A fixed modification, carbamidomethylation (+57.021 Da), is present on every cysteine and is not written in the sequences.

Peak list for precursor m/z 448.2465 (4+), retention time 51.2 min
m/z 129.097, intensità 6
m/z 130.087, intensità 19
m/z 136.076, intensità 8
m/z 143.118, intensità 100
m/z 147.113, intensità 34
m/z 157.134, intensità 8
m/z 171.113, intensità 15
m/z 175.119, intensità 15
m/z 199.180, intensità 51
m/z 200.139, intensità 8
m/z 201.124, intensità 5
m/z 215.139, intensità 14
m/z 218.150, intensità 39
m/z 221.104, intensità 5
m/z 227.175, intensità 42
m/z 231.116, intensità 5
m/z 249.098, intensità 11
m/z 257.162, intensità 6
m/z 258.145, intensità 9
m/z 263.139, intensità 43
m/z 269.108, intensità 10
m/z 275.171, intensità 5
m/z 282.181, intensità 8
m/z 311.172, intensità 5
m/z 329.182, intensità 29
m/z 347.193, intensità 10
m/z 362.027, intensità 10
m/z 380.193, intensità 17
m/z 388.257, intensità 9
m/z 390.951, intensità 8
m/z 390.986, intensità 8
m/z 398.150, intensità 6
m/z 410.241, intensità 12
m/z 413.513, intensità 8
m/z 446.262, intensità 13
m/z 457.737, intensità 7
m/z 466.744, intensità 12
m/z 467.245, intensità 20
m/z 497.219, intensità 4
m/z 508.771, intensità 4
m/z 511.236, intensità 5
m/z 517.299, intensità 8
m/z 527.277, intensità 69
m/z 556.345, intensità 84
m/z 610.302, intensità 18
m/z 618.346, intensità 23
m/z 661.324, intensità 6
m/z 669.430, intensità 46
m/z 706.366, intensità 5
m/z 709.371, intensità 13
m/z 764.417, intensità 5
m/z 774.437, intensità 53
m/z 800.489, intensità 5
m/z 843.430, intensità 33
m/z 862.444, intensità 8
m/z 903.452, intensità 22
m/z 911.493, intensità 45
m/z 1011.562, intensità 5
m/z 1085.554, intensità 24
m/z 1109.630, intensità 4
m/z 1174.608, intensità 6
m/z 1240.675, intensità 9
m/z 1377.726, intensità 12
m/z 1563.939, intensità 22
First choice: GLLEHMVVHGVTAVEAK (confidence 0.99)
Elemental formula: C79H132N22O23S
Monoisotopic mass: 1788.9556 Da
Mass error: +0.7 ppm
Matched intensity: 42%
Bond coverage: 12 of 16
Protein match: Imidazolonepropionase (hutI, A0A0B7H2H9)
Peaks accounted for: y1-NH3 130.087; a2 143.118; y1 147.113; b2 171.113; y2-H2O 200.139; y2-NH3 201.124; y2 218.150; int. GVT 258.145; y3-H2O 329.182; y3 347.193; int. LEH 380.193; int. EHM 398.150; y4 446.262; int. HMVV 467.245; int. EHMV 497.219; b9^2 508.771; int. LEHM 511.236; y5 517.299; y6 618.346; y8 774.437; y9 911.493; y11 1109.630; y12 1240.675; y13 1377.726

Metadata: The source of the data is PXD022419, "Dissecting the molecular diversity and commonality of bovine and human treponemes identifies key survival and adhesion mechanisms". Experimental condition: organism: Treponema phagedenis; material: cell pellet. Protein cleavage by trypsin. Analysis was carried out on Q Exactive.